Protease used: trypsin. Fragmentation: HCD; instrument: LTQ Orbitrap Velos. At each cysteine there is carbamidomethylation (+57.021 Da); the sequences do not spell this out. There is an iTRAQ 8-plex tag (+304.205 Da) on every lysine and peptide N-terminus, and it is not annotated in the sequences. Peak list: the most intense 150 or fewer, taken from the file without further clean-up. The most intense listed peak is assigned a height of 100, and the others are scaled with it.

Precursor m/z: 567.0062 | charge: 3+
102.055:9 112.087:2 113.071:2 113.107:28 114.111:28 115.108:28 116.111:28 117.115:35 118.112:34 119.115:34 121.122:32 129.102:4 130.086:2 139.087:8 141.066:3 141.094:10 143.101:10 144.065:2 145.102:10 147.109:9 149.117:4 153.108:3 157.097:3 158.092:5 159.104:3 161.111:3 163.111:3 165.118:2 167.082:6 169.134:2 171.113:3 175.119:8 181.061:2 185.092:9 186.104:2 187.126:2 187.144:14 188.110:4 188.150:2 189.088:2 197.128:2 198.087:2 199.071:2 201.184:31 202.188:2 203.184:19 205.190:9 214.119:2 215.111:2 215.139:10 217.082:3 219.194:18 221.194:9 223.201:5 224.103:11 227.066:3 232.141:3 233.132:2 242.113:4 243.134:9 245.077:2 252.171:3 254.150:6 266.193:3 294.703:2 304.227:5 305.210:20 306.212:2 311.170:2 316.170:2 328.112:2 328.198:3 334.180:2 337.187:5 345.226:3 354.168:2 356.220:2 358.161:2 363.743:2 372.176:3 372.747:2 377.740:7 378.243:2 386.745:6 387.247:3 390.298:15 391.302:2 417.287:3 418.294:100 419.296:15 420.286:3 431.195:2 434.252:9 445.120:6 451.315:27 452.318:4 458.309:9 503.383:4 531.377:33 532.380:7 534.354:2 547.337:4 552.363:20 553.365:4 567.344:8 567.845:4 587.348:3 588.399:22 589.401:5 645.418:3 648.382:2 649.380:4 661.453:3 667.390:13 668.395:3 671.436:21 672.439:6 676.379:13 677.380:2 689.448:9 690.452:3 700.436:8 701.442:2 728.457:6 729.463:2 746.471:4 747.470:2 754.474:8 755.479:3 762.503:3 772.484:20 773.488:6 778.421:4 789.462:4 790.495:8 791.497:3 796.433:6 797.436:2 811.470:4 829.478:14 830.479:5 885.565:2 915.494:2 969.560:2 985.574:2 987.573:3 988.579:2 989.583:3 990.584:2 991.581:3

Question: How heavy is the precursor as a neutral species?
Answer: Neutral mass = 3 × (m/z − 1.00728) = 1697.997 Da.

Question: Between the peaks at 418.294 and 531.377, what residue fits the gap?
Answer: For a gap of 113.083, the match is leucine or isoleucine (L/I), with residue mass 113.084.

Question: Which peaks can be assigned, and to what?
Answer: E immonium (102.055); reporter ion (113.107); reporter ion (114.111); reporter ion (115.108); reporter ion (116.111); reporter ion (117.115); reporter ion (118.112); reporter ion (119.115); reporter ion (121.122); whole tag (305.210); whole tag iso1 (306.212); int. LED (358.161); a1 (390.298); a1 iso1 (391.302); b1 (418.294); b1 iso1 (419.296); y1 (451.315); y1 iso1 (452.318); a2 (503.383); b2 (531.377); b2 iso1 (532.380); y2-H2O (534.354); y2 (552.363); y2 iso1 (553.365); b3 (588.399); b3 iso1 (589.401); y3-H2O (649.380); a4 (661.453); y3 (667.390); y3 iso1 (668.395); b4-H2O (671.436); b4-H2O iso1 (672.439); b4 (689.448); b4 iso1 (690.452); a5 (762.503); b5-H2O (772.484); b5-H2O iso1 (773.488); y4-H2O (778.421); b5 (790.495); b5 iso1 (791.497); y4 (796.433); y4 iso1 (797.436); b6-H2O (885.565)

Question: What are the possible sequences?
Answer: ILGTTLEDTK, probability 0.99

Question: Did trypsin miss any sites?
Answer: The peptide contains none.

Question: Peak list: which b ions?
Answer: b1, b2, b3, b4 and b5.

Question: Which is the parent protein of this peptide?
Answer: von Willebrand factor A domain-containing protein 5A (Vwa5a, Q75WE7, Rattus norvegicus), residues 713 to 722 (not unique: other genes encoding it, 1).

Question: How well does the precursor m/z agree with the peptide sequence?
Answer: The expected m/z is 567.0081, making the error -3.4 ppm.